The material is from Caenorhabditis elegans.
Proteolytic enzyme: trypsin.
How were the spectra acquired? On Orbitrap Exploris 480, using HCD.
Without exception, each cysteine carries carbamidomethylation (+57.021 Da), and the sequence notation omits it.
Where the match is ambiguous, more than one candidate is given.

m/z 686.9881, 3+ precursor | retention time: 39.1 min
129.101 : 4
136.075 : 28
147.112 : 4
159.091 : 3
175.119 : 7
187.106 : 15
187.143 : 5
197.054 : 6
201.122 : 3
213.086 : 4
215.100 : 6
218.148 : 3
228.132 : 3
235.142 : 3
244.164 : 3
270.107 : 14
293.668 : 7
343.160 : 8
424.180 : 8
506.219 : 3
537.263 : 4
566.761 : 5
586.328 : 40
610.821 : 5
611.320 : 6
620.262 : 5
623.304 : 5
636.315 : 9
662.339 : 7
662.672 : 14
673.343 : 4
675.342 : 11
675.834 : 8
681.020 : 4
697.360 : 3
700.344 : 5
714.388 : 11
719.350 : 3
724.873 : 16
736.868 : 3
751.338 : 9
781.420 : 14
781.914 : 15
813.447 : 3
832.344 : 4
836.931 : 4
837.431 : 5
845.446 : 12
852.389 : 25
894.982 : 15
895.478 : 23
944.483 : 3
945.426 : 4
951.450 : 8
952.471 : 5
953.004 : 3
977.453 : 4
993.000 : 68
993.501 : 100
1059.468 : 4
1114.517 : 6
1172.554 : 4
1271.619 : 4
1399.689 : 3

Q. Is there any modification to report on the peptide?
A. Modifications to report: none.

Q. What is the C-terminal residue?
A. K (lysine).

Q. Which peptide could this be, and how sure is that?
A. DVQYNPDIYVTDSTTEAK, firm

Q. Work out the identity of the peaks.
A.
- 147.112: y1+
- 218.148: y2+
- 636.315: y6+
- 751.338: y7+
- 852.389: y8+
- 951.450: y9+
- 1114.517: y10+
- 215.100: b2+
- 343.160: b3+
- 506.219: b4+
- 620.262: b5+
- 832.344: b7+
- 945.426: b8+
- 129.101: y1-H2O+
- 201.122: y2-NH3+
- 187.106: a2+
- 136.075: imm(Y)